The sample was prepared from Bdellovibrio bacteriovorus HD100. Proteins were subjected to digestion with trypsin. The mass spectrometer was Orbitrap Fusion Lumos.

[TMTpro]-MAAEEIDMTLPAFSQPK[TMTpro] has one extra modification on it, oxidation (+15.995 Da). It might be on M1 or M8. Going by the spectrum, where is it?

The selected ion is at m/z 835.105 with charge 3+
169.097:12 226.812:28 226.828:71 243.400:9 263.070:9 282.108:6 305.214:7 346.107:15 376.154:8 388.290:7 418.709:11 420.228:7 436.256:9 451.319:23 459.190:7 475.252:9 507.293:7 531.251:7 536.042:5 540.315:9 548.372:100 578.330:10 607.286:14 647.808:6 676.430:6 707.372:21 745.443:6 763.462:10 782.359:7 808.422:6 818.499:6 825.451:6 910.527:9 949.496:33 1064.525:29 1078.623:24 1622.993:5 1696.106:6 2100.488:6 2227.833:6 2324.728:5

The modification is located at M8, i.e. [TMTpro]-MAAEEIDM[Oxidation]TLPAFSQPK[TMTpro]. Judged by b4 at 707.372, b6 at 949.496 and b7 at 1064.525, the fit is to M8 and not to M1.

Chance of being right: 0.99
Peak assignments: 451.319: y1, 548.372: y2, 676.430: y3, 763.462: y4, 910.527: y5, 1078.623: y7, 436.256: b1, 507.293: b2, 578.330: b3, 707.372: b4, 949.496: b6, 1064.525: b7, 745.443: y4-H2O, 825.451: y12-H2O(2+), 169.097: int(PA), 263.070: int(DM[Oxidation]), 376.154: int(IDM[Oxidation]), 305.214: whole tag